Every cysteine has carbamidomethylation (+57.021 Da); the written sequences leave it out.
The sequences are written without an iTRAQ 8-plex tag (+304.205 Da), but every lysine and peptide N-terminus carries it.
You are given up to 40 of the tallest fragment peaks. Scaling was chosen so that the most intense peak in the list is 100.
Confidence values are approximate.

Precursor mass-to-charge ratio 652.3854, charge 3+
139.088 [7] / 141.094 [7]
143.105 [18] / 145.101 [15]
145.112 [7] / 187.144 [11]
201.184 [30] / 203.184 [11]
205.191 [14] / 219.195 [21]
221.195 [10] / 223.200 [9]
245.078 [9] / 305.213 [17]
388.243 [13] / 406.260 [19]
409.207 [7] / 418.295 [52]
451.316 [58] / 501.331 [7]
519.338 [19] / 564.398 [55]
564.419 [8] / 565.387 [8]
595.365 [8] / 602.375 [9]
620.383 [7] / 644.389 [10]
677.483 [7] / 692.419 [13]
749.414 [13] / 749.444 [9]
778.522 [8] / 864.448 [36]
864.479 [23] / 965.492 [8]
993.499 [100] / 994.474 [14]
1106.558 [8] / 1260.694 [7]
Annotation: {"993.499": "b_6", "451.316": "y_1", "564.398": "y_2", "864.448": "b_5", "406.260": "b_1", "519.338": "b_2", "305.213": "intact tag", "749.444": "b_4", "602.375": "b_3-H2O", "778.522": "y_4", "677.483": "y_3", "501.331": "b_2-H2O", "620.383": "b_3"}
Candidate sequences:
1. TLTEDEIATILK: 99%
PTMs: only the fixed ones | Calculated monoisotopic mass: 1954.1448 Da | Bonds covered: 10 of 11 | From protein: non-specific serine/threonine protein kinase (STK3, A0ABI7XWL1) | Position in protein: 199-210 | Order not fixed by the main ion series: I7-A8

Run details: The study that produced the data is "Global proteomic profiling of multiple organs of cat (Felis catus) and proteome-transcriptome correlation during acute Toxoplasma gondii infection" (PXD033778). Material from Felis catus was analysed. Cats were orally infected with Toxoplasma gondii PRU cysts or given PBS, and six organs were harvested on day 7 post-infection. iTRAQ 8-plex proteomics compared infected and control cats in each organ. Recorded for this sample: time: 7 days post-infection. Protein cleavage by trypsin. Spectra were acquired on TripleTOF 5600.